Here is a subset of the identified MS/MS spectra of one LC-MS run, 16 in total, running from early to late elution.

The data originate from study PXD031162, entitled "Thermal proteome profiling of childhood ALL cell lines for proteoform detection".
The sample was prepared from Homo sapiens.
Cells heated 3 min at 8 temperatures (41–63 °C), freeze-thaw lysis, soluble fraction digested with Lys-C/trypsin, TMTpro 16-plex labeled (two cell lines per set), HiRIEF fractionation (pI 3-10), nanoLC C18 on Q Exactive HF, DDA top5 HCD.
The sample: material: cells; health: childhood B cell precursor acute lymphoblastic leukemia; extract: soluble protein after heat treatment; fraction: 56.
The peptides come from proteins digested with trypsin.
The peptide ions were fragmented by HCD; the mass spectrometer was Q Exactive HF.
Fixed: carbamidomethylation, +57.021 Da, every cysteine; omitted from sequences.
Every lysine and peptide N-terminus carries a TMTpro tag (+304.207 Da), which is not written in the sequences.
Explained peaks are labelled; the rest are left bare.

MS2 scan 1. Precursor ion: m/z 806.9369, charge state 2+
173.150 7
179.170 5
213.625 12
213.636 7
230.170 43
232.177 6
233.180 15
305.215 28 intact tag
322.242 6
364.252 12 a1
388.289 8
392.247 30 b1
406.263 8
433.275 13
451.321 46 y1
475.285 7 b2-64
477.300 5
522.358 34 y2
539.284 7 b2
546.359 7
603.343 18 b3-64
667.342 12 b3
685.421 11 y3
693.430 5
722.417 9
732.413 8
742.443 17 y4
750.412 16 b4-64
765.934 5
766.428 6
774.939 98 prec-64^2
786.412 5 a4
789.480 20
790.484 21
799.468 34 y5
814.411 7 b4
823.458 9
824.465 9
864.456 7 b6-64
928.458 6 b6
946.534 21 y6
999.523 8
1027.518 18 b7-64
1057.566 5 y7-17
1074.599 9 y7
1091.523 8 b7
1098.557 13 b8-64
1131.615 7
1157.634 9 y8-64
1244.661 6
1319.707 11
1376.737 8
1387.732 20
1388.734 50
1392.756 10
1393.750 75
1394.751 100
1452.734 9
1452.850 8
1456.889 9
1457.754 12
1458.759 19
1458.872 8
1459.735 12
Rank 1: SM(ox)QFGGYAK
Reliability: firm
Could also be: nothing close

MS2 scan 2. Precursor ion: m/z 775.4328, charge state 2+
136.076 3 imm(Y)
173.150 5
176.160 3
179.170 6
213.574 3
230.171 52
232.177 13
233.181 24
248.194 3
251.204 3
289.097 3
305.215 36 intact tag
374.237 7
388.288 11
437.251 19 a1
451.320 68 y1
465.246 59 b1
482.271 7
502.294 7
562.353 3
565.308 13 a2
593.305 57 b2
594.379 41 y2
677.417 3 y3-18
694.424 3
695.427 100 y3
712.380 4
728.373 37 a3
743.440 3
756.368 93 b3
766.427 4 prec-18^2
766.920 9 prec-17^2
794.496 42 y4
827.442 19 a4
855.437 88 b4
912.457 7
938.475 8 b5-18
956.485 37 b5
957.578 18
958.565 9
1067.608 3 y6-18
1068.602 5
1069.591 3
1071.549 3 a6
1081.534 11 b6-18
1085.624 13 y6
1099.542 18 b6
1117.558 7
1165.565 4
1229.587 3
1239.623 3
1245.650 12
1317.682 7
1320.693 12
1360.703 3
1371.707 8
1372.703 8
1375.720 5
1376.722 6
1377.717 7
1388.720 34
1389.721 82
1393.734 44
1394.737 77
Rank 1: CQYVTE(me)K
Reliability: good
Could also be: nothing close

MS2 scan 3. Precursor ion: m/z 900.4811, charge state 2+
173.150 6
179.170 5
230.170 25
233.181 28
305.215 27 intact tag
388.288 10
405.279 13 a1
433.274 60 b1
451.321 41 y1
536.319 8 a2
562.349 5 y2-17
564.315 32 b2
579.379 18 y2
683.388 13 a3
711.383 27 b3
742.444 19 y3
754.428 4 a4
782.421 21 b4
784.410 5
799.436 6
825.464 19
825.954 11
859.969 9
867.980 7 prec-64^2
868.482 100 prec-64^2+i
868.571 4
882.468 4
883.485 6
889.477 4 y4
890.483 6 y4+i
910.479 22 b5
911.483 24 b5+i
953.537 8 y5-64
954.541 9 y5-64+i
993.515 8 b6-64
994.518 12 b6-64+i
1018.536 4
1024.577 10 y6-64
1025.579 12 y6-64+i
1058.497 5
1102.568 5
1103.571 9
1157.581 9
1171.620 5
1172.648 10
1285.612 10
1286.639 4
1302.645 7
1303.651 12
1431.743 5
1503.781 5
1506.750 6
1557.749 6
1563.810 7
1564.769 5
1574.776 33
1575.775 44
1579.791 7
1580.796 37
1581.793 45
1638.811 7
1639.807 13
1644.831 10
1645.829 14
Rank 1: QMFAQM(ox)YQK via the M+1 peak
Reliability: firm
Could also be: nothing close

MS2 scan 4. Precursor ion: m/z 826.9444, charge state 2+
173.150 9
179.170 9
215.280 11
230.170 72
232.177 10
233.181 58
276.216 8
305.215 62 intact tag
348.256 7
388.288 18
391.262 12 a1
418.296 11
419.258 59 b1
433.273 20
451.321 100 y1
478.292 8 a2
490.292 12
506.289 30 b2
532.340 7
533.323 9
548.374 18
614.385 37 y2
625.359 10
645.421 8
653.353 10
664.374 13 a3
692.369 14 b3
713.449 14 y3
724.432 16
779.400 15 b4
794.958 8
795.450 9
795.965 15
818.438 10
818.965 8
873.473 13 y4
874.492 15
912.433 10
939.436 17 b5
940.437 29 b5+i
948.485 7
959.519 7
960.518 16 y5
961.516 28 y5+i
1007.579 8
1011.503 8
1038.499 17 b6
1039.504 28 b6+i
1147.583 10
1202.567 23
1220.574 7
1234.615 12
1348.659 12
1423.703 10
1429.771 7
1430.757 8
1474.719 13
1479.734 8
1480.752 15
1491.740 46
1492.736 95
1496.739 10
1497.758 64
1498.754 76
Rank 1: NSWSCVYK via the M+1 peak
Reliability: firm
Could also be: nothing close

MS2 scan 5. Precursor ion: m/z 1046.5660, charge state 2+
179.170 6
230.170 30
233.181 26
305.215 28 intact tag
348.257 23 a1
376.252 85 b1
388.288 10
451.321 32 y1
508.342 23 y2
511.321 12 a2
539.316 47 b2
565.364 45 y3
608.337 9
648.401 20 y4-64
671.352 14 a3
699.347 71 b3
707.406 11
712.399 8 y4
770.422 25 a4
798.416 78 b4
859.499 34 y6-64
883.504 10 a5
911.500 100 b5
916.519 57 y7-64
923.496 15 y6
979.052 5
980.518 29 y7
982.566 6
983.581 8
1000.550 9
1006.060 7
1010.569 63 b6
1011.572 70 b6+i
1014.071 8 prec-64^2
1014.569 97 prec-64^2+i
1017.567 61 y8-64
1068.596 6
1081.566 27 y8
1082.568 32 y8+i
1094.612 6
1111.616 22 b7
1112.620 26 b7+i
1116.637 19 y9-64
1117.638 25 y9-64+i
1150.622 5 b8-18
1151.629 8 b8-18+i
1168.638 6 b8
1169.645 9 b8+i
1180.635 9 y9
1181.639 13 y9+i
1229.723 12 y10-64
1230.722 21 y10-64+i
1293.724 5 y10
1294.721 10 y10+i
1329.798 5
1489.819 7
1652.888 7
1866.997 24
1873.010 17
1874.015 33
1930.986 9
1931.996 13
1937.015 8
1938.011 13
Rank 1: AYCVLVTGPNM(ox)GGK via the M+1 peak
Reliability: firm
Could also be: nothing close

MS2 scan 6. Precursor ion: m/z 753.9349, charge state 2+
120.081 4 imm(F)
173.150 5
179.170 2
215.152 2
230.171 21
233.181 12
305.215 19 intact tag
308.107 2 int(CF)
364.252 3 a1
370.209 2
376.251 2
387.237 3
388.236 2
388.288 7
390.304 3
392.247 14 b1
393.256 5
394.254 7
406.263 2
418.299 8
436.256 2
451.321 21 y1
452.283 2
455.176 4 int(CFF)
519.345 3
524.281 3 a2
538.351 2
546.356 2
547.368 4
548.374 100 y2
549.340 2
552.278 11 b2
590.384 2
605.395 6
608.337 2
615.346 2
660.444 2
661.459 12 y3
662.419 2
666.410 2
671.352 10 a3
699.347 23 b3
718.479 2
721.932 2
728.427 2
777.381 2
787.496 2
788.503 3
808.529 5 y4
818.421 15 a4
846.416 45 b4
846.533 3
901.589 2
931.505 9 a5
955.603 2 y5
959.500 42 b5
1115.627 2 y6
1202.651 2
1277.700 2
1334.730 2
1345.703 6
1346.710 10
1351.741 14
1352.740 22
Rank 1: SCFFLPK
Reliability: firm
Could also be: nothing close

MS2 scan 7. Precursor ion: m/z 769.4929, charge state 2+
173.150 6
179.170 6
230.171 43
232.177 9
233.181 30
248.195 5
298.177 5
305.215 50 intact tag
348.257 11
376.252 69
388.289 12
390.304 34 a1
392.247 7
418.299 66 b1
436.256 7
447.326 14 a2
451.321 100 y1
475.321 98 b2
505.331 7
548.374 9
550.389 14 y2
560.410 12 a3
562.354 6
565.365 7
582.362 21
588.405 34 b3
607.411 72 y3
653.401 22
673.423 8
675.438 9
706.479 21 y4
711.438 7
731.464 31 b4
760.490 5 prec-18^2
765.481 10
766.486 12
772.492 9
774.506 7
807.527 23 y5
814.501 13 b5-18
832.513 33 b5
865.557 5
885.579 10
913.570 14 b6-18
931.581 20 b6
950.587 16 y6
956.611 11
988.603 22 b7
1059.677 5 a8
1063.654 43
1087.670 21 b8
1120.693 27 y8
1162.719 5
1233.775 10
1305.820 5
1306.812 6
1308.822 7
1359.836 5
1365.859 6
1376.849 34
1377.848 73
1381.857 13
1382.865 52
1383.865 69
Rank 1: IGLE(me)TVGVK
Reliability: good
Could also be: nothing close

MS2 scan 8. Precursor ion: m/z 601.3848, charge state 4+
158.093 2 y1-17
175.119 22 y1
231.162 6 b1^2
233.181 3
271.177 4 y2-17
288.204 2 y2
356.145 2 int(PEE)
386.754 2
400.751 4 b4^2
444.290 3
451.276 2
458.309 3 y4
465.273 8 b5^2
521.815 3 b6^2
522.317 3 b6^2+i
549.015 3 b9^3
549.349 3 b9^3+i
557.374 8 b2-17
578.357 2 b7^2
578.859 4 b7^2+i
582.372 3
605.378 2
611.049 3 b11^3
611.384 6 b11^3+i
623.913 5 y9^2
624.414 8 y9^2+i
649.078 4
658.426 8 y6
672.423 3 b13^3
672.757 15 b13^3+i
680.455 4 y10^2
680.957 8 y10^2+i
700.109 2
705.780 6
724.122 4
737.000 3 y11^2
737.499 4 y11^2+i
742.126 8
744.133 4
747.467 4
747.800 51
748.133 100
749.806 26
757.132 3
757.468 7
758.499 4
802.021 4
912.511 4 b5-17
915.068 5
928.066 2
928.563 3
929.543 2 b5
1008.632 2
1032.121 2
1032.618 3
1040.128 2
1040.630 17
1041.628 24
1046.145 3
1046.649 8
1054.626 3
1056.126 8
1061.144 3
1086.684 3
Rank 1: RIPEEILGKVSIAVLR via the M+1 peak
Reliability: firm
Could also be: nothing close

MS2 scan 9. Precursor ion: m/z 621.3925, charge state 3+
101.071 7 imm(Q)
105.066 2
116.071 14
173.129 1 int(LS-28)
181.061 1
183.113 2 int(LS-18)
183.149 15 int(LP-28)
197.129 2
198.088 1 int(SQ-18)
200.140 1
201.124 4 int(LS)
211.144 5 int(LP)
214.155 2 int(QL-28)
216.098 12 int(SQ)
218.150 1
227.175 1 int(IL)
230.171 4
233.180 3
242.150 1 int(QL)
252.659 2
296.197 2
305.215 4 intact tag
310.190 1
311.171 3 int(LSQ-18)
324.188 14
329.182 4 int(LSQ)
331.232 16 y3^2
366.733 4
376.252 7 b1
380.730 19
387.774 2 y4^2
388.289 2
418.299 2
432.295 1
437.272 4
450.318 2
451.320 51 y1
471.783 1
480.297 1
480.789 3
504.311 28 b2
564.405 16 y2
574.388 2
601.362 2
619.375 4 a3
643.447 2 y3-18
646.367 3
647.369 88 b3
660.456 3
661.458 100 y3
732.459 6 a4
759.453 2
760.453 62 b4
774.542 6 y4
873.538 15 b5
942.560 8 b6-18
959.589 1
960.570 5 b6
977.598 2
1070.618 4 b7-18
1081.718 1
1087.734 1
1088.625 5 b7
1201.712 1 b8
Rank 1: AQE(me)ILSQLPIK
Reliability: good
Could also be: nothing close

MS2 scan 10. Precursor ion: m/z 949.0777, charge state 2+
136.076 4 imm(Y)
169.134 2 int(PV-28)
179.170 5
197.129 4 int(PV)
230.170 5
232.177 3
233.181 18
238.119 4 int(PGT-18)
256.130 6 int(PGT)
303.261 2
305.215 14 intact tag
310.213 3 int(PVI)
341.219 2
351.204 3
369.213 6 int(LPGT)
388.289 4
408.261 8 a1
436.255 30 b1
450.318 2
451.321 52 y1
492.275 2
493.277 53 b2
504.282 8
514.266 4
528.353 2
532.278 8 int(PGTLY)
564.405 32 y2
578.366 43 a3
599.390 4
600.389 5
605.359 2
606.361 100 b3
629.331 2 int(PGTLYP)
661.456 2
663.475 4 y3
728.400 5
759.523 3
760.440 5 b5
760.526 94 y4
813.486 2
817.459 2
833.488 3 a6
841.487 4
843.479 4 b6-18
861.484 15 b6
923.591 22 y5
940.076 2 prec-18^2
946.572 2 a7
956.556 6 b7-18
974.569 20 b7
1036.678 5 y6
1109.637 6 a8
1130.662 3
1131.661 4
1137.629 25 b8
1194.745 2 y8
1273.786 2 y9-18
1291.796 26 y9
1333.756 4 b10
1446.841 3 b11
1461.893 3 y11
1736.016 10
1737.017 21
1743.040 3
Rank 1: MGLPGTLYPVIK
Reliability: firm
Could also be: nothing close

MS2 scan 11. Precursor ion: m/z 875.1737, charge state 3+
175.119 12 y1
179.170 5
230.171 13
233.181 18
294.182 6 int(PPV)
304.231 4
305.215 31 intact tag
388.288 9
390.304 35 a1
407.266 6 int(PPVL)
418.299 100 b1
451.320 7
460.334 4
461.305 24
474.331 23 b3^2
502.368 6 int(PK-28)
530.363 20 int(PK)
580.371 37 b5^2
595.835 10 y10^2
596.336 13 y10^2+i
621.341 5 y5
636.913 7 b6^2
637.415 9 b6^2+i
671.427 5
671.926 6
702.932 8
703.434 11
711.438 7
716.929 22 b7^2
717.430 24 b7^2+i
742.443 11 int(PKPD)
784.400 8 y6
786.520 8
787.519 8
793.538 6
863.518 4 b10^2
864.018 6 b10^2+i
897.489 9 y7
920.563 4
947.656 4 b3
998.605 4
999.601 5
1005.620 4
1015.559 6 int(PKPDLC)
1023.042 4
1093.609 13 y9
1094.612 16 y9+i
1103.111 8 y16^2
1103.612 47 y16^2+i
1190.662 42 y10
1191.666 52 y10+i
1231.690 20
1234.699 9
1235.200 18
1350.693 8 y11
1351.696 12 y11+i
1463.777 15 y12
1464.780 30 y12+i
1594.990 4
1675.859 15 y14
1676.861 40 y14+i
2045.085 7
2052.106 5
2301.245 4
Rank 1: LPKPDLCPPVLYTLMTR via the M+1 peak
Reliability: firm
Could also be: nothing close

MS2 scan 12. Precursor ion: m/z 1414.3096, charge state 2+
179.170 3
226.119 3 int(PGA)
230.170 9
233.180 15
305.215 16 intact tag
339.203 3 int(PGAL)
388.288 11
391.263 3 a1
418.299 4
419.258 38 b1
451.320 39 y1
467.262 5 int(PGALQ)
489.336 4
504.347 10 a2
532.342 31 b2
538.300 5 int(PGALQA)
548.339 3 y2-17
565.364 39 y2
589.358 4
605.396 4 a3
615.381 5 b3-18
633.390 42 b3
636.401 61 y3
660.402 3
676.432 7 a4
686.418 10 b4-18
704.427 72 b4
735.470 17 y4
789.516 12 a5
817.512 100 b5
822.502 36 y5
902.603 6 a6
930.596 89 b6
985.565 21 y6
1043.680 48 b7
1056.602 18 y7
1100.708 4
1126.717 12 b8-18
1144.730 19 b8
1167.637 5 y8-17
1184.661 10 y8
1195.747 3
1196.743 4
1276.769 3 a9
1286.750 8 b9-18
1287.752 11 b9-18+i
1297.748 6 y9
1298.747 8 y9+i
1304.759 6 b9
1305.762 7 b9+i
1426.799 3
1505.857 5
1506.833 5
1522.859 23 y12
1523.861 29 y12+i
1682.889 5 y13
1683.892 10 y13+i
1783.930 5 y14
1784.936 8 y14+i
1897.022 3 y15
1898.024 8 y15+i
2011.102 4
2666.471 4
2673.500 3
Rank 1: NLTALLLTCPGALQAYSVANK via the M+1 peak
Reliability: firm
Could also be: nothing close

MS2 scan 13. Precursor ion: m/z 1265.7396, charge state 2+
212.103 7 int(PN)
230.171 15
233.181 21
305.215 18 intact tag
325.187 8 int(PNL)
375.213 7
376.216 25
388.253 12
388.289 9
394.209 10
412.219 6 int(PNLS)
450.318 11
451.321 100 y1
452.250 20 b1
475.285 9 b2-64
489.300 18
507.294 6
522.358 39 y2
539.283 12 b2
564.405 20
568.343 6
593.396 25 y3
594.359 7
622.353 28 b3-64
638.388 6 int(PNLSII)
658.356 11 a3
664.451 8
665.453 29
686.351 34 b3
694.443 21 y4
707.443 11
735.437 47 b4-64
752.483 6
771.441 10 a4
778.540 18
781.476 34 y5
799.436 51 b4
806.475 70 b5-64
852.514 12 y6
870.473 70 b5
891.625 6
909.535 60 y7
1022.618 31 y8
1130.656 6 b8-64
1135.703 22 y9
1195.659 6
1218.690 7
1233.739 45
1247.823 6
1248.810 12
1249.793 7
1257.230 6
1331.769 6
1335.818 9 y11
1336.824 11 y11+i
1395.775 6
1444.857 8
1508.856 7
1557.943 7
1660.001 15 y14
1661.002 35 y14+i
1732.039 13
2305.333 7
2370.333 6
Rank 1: M(ox)SFIAPNLSIIIGASTAAK via the M+1 peak
Reliability: good
Could also be: nothing close

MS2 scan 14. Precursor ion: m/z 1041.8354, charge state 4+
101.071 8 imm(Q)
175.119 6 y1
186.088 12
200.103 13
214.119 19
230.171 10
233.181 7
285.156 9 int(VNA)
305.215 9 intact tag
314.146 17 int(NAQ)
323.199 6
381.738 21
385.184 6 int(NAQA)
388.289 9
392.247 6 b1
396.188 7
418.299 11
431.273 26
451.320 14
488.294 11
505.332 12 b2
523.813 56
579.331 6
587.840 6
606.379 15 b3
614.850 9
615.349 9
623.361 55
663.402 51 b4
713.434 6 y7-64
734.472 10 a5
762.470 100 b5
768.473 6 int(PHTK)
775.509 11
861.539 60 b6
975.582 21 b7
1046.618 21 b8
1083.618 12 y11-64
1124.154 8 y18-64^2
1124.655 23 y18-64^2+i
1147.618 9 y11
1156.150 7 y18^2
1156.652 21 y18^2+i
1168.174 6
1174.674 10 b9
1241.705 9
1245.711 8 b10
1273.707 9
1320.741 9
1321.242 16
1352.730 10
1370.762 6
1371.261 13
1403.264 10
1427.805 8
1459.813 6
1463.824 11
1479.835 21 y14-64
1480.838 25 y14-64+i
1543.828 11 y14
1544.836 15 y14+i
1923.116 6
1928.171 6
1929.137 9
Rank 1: SLTGVVNAQALTSAFSPHTKPWIGLAEALGTLM(ox)R via the M+2 peak
Reliability: good
Could also be: nothing close

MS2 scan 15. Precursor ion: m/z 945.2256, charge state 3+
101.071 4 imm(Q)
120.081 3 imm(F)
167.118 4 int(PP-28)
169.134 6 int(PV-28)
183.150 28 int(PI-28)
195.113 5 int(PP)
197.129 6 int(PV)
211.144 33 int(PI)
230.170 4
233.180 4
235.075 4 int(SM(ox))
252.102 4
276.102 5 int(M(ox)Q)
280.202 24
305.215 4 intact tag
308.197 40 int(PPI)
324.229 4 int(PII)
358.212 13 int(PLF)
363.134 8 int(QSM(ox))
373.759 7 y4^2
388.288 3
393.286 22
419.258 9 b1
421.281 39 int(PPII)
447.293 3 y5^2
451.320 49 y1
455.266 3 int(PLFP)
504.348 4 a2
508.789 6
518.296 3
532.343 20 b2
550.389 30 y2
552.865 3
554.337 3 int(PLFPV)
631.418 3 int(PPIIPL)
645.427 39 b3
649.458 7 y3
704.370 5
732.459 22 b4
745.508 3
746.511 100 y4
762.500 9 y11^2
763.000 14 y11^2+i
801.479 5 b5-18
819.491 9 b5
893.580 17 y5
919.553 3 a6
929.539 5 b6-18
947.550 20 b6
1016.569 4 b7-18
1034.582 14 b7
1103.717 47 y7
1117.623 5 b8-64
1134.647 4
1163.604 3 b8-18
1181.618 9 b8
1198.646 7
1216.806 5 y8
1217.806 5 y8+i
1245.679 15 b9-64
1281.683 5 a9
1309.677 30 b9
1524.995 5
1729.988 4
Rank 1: NILSSQSM(ox)QPPIIPLFPVVK via the M+1 peak
Reliability: firm
Could also be: nothing close

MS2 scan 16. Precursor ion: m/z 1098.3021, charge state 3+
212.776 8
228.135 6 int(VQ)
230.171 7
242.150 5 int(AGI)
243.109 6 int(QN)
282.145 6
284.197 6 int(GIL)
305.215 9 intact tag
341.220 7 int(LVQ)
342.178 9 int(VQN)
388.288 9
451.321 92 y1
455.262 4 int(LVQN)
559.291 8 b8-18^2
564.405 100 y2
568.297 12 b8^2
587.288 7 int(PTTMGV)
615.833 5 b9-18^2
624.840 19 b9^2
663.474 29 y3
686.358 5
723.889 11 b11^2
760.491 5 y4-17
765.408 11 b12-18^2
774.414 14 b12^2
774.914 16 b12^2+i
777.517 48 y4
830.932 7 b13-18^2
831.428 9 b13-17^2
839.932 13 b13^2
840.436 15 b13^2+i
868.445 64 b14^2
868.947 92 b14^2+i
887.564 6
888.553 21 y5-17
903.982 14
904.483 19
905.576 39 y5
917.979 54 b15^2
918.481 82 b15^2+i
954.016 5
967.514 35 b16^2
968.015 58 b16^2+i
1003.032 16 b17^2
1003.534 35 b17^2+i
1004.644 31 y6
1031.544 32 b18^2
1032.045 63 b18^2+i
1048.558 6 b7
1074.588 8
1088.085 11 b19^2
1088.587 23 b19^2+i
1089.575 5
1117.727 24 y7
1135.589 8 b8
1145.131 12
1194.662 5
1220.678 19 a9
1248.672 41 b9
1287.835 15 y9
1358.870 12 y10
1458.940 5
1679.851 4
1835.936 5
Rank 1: REGVCAASLPTTMGVVAGILVQNVLK via the M+1 peak
Reliability: firm
Could also be: nothing close